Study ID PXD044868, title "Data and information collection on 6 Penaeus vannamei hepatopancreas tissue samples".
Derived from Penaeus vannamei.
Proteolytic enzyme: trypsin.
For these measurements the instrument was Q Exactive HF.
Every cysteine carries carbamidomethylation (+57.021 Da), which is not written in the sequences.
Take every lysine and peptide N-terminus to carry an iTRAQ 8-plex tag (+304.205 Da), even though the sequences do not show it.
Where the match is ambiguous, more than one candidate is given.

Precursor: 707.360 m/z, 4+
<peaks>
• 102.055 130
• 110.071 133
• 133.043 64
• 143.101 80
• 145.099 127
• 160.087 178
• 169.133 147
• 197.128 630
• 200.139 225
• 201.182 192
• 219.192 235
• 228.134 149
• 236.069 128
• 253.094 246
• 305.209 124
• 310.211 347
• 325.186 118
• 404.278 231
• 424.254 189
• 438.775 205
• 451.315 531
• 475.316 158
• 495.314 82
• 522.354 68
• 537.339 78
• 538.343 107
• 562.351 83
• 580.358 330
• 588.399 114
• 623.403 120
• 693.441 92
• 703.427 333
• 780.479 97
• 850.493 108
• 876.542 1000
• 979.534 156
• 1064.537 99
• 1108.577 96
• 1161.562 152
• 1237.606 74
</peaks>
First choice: VALDFEEEM[Oxidation]ATSTQSSSLEK [almost certain, 99%]
Mods: oxidation on M9
Formula: C106[13C]14H196N28[15N]2O45S
Explained intensity: 33%
Cleavages seen: 11 of 19
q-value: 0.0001
Observed mass: 2825.411 Da
Peptide ends: one end was not made by the enzyme
Interpreted peaks: [(451.315, "y_1"), (580.358, "y_2"), (693.441, "y_3"), (780.479, "y_4"), (404.278, "b_1"), (475.316, "b_2"), (588.399, "b_3"), (703.427, "b_4"), (850.493, "b_5"), (979.534, "b_6"), (1108.577, "b_7"), (562.351, "y_2-H2O"), (102.055, "imm(E)"), (305.209, "cleaved tag")]